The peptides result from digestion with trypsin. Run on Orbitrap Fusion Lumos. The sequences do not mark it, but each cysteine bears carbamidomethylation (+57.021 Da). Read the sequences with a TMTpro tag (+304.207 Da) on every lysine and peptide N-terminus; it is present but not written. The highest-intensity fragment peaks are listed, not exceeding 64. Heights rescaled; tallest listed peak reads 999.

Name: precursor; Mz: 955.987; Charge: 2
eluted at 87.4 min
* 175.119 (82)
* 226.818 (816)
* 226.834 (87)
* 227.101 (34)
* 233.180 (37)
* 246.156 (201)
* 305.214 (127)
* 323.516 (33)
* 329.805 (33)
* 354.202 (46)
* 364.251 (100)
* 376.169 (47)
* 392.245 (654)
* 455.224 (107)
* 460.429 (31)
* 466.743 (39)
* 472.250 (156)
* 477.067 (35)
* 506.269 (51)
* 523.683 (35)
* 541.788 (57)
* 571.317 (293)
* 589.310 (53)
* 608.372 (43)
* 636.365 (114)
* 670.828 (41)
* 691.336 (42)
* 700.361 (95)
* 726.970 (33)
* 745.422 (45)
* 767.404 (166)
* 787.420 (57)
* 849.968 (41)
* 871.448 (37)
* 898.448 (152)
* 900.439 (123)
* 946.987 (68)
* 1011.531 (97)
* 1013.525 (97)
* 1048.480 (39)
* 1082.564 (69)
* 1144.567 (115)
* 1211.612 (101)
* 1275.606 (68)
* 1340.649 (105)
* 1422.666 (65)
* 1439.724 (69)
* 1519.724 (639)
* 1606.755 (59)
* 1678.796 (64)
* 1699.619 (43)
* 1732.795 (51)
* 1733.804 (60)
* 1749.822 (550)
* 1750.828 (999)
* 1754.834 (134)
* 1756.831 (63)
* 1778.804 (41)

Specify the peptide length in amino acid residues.
14 residues.

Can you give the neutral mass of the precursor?
Applying (m/z − 1.00728) × 2 yields 1909.959 Da.

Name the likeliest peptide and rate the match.
- SPFMMLAEEVPEAR - 0.99

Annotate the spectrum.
{"y1 +R": 175.119, "y2 +A": 246.156, "y4 +PE": 472.250, "y5 +V": 571.317, "y6 +E": 700.361, "y8 +AE": 900.439, "y9 +L": 1013.525, "y10 +M": 1144.567, "y11 +M": 1275.606, "y12 +F": 1422.666, "y13 +P": 1519.724, "b1 +S": 392.245, "b3 +PF": 636.365, "b4 +M": 767.404, "b5 +M": 898.448, "b6 +L": 1011.531, "b7 +A": 1082.564, "b8 +E": 1211.612, "b9 +E": 1340.649, "b10 +V": 1439.724, "y4-NH3": 455.224, "a1": 364.251, "a3": 608.372, "precursor-H2O^2": 946.987, "internal PE": 227.101, "internal PFM": 376.169, "intact tag": 305.214}

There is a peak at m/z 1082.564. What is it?
m/z 1082.564 is identified as b7, representing the first 7 residues (SPFMMLA), charge 1+.

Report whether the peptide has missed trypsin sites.
Zero missed sites.